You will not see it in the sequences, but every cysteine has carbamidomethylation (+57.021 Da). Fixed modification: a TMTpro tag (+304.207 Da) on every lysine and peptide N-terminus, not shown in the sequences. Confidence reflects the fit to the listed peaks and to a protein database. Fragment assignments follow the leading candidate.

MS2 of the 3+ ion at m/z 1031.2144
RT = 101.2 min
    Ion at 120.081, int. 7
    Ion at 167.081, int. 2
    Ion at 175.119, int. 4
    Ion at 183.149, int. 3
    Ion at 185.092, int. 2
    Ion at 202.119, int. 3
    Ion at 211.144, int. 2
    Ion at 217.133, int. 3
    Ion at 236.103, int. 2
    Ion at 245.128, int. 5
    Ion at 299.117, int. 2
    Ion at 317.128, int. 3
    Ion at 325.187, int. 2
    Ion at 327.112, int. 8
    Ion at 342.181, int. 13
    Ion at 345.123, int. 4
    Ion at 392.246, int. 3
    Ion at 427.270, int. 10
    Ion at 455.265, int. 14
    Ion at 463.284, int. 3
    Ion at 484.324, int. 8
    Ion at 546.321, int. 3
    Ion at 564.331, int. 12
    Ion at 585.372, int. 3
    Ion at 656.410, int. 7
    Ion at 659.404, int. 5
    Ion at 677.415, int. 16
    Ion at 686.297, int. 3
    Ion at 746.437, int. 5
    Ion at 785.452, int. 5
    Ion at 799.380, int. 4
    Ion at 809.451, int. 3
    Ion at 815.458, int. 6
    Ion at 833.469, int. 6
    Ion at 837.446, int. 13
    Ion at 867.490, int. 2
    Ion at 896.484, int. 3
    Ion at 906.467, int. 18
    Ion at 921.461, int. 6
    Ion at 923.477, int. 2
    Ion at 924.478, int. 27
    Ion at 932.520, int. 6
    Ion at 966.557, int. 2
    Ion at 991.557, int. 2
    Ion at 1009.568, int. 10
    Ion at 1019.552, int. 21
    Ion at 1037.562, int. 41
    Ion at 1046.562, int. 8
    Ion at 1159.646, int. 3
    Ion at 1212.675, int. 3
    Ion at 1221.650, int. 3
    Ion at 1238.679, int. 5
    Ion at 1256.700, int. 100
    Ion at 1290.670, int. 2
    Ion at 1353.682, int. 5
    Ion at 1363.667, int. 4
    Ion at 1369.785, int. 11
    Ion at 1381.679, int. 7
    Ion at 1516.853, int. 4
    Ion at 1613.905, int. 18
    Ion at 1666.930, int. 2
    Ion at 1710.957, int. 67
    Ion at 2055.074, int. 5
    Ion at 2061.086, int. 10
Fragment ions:
  175.119 y1
  484.324 y4
  585.372 y5
  656.410 y6
  785.452 y7
  932.520 y8
  1046.562 y9
  1159.646 y10
  1256.700 y11
  1369.785 y12
  1516.853 y13
  1613.905 y14
  1710.957 y15
  2055.074 y18
  392.246 b1
  463.284 b2
  564.331 b3
  677.415 b4
  837.446 b5
  924.478 b6
  1037.562 b7
  1221.650 b9
  1381.679 b10
  1238.679 y11-H2O
  546.321 b3-H2O
  659.404 b4-H2O
  906.467 b6-H2O
  1019.552 b7-H2O
  1363.667 b10-H2O
  809.451 a5
  896.484 a6
  1009.568 a7
  1353.682 a10
  167.081 int. PS-H2O
  183.149 int. LP-CO
  185.092 int. PS
  211.144 int. LP
  217.133 int. PF-CO
  245.128 int. PF
  325.187 int. PLN
  327.112 int. PSC-H2O
  342.181 int. PPF
  345.123 int. PSC
  455.265 int. PPFI
  686.297 int. PSCPPF
  120.081 imm F
Leading candidate: SATLCSLPSCPPFIPLNFEATPIVR, confident, 99%
PTMs: only the fixed ones
Molecular formula: C134[13C]7H224N32[15N]2O39S2
Share of listed intensity explained: 88%
Cleavages seen: 21 of 24
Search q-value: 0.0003
Protein match: Elongation factor-like GTPase 1 (Efl1, A6JCK4)
Residues: 595-619
Organism: Rattus norvegicus

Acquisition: Taxon: Rattus norvegicus. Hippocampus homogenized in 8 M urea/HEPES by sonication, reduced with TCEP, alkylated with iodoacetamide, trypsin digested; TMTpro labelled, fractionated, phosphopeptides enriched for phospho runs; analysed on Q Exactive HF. Sample conditions: material: hippocampus; time: aged (70 weeks old at start); tmt mix: ethanol gavage and water gavage rats; fraction: 15. Digestion was done with trypsin. Instrument used: Q Exactive HF.